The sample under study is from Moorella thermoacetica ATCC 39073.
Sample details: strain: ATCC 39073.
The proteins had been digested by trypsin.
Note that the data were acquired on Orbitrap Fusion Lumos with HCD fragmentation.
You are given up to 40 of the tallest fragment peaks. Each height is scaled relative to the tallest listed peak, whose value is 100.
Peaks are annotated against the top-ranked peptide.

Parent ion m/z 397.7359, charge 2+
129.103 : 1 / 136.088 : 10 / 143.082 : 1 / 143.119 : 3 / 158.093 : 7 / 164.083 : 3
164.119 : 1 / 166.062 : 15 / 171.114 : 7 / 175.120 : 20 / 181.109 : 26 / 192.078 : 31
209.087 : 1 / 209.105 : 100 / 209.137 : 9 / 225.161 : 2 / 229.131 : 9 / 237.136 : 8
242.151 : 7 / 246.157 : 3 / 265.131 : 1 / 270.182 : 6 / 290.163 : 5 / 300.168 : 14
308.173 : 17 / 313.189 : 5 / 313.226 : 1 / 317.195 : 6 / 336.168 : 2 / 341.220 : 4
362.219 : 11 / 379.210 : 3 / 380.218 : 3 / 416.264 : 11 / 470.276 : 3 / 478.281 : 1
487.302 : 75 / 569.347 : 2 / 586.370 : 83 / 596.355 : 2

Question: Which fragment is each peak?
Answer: 175.12: y1 +R, 246.16: y2 +A, 317.20: y3 +A, 416.26: y4 +V, 487.30: y5 +A, 586.37: y6 +V, 362.22: y7^2+ +H, 209.11: b2 +AH, 308.17: b3 +V, 379.21: b4 +A, 478.28: b5 +V, 158.09: y1-NH3, 229.13: y2-NH3, 300.17: y3-NH3, 470.28: y5-NH3, 569.35: y6-NH3, 290.16: b3-H2O, 181.11: a2, 143.08: AA internal, 143.12: VA-CO internal, 171.11: VA internal, 237.14: HV internal, 242.15: AVA internal, 270.18: VAV internal, 313.19: AVAA internal, 341.22: VAVA internal

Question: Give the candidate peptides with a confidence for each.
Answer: AHVAVAAR
Estimated probability: 99%

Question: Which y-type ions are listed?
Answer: y1, y2, y3, y4, y5, y6 and y7.